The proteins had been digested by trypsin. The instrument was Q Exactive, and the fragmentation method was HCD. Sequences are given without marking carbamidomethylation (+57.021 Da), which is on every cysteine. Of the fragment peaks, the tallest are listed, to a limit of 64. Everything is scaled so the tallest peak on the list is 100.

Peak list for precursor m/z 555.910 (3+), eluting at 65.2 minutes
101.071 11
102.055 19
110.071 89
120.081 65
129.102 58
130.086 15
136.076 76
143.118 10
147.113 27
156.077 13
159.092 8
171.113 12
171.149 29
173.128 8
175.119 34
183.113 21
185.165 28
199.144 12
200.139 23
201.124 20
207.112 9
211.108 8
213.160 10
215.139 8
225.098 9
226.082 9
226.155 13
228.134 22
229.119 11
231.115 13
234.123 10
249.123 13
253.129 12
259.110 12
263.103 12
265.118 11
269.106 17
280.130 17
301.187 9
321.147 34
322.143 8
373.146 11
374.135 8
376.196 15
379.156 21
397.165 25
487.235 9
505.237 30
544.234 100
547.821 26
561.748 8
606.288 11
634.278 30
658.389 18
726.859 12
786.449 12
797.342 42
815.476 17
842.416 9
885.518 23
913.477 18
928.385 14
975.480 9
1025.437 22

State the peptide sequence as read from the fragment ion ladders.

The precursor ion (m/z 555.910, charge 3+) has a neutral mass of 1664.708 Da.

From the C-terminus, the y series, with water plus one proton (19.018) as its origin:
y1 175.119: +156.101 = R
y3 376.196: +201.077 = a gap consistent with N + S
y4 505.237: +129.041 = E
y5 634.278: +129.041 = E
y6 797.342: +163.064 = Y
y7 928.385: +131.043 = M
y8 1025.437: +97.052 = P
Remaining mass between the last y ion and MH+: 640.28 = a gap, not read here

Start at 1.007 (a proton) and follow the b series from the N-terminus:
b2 269.106: +268.099 = a gap consistent with H + M
b3 397.165: +128.059 = Q
b4 544.234: +147.069 = F

Given the precursor mass, the b ion at 544.234 and the y ion at 1025.437 break bonds that are 97.05 apart: P

Sequence with mass gaps: <268.099>QFPPMYEE<201.077>R.

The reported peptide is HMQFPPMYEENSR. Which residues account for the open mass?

268.099 = HM (calculated 268.099)
201.077 = NS (calculated 201.075)
Calculated mass 1664.708 Da; observed 1664.708 Da.

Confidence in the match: 99%
Peak labels:
101.071  Imm-Q
102.055  Imm-E
110.071  Imm-H
120.081  Imm-F
136.076  Imm-Y
175.119  y1
269.106  b2
321.147  b5 2+
376.196  y3
379.156  b3-H2O
397.165  b3
505.237  y4
544.234  b4
561.748  y9 2+
634.278  y5
797.342  y6
928.385  y7
1025.437  y8